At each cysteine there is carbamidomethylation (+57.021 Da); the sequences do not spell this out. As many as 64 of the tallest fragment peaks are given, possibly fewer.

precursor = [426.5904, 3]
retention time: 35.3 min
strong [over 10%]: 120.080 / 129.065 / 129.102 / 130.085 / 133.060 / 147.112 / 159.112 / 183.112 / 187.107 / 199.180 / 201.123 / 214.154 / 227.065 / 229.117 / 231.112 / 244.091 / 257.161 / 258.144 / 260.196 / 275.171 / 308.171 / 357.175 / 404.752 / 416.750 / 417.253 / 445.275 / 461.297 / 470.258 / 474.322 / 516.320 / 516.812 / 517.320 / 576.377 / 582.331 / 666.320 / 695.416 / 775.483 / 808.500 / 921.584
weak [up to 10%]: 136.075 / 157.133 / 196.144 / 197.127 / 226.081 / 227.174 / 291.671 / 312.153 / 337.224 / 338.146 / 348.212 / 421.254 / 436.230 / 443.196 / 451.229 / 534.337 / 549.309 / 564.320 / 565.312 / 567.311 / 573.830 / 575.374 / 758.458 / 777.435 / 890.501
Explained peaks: 129.102 y1-H2O, 130.085 y1-NH3, 147.112 y1, 199.180 internal LI-CO, 201.123 a2, 227.174 internal LI, 229.117 b2, 244.091 internal DQ, 257.161 y2-H2O, 258.144 y2-NH3, 275.171 y2, 291.671 y5++, 308.171 internal LHG, 348.212 y6++, 357.175 b3, 404.752 y7++, 421.254 internal ILHG, 436.230 internal HGIQ, 445.275 y4, 461.297 y8++, 470.258 b4, 516.812 y9-NH3++, 565.312 y5-NH3, 573.830 y10-H2O++, 582.331 y5, 695.416 y6, 808.500 y7, 890.501 b8, 921.584 y8
Sequences that fit:
  IDQLILHGIQK (prob. 0.99)
Theoretical neutral mass: 1276.7503 Da; Share of listed intensity explained: 60%; Backbone bonds with an ion: 9 of 10; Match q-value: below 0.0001; Stretches of unproven order: I1-D2

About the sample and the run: Species of origin: Caenorhabditis elegans. Digest: trypsin. MS/MS on Orbitrap Exploris 480, fragmentation by HCD.